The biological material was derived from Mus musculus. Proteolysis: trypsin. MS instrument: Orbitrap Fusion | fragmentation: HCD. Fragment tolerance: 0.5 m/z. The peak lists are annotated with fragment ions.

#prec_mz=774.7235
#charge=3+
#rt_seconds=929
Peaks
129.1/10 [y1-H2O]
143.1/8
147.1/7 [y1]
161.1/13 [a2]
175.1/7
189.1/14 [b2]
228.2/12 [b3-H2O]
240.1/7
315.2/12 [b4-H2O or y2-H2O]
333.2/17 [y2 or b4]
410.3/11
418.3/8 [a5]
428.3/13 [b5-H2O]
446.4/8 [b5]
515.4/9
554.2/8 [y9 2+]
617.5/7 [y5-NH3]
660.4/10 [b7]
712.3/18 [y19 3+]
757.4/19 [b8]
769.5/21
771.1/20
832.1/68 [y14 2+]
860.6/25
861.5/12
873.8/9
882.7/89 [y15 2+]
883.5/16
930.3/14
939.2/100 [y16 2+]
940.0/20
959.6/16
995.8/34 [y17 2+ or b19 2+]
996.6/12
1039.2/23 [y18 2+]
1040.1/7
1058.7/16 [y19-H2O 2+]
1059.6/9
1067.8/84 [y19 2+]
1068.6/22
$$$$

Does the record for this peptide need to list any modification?
Negative.

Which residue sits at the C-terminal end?
K, lysine.

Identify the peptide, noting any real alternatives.
  STGSLLTPSRSESEKQEATWK (prob. 0.99)

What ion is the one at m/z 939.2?
mz=939.2; ion=y16 2+; description=the last 16 residues (LTPSRSESEKQEATWK), charge 2+

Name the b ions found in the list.
b2, b5, b7 and b8.